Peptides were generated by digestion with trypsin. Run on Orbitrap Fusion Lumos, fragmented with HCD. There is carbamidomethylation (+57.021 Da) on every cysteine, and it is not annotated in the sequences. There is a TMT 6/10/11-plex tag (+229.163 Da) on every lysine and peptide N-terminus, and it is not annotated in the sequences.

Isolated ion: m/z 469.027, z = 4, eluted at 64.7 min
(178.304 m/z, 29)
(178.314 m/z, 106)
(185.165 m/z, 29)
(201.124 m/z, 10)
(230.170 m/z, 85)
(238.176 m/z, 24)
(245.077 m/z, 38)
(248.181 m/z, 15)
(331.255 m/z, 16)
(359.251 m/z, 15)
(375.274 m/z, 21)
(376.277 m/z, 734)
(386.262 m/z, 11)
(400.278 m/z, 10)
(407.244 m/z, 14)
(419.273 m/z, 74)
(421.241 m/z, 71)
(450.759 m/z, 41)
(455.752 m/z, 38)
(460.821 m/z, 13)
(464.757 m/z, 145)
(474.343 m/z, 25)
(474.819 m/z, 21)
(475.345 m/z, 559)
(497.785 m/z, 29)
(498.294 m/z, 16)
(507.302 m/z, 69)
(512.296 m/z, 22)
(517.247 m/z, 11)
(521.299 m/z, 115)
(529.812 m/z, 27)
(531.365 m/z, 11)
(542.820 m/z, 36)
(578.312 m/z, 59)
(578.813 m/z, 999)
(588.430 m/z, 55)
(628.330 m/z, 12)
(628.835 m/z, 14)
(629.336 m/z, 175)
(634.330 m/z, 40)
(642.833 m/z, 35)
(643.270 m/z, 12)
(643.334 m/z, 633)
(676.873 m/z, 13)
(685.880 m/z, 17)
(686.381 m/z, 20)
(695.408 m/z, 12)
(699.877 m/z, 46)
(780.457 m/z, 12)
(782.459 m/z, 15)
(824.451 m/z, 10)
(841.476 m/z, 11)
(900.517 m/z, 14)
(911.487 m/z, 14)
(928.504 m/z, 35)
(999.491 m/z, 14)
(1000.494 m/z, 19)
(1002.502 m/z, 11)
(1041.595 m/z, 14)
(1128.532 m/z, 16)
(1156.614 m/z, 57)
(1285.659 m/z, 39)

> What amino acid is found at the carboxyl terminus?
Lysine (K)

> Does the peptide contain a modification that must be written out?
No, none to report.

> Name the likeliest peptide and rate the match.
ARPSAESLDELVK (secure, 99%)

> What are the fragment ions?
201.124 = internal-SL, 230.170 = intact tag, 238.176 = y2 2+, 245.077 = internal-DE, 359.251 = y1-NH3, 376.277 = y1, 421.241 = b6 2+, 455.752 = b7-H2O 2+, 464.757 = b7 2+, 475.345 = y2, 512.296 = b8-H2O 2+, 521.299 = b8 2+, 578.813 = b9 2+, 588.430 = y3, 634.330 = b10-H2O 2+, 643.334 = b10 2+, 695.408 = b5-NH3, 699.877 = b11 2+, 824.451 = b6-NH3, 841.476 = b6, 900.517 = a7, 911.487 = b7-NH3, 928.504 = b7, 1041.595 = b8, 1156.614 = b9, 1285.659 = b10

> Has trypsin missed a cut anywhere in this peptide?
Count: 0.

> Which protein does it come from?
Monodehydroascorbate reductase 1, peroxisomal (MDAR1, Q9LFA3), residues 413 to 425; number of other genes with the same peptide: 1.

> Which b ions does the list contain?
b6, b7, b8, b9, b10 and b11.

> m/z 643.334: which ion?
m/z 643.334 is labelled b10 2+, which refers to the first 10 residues (ARPSAESLDE), charge 2+.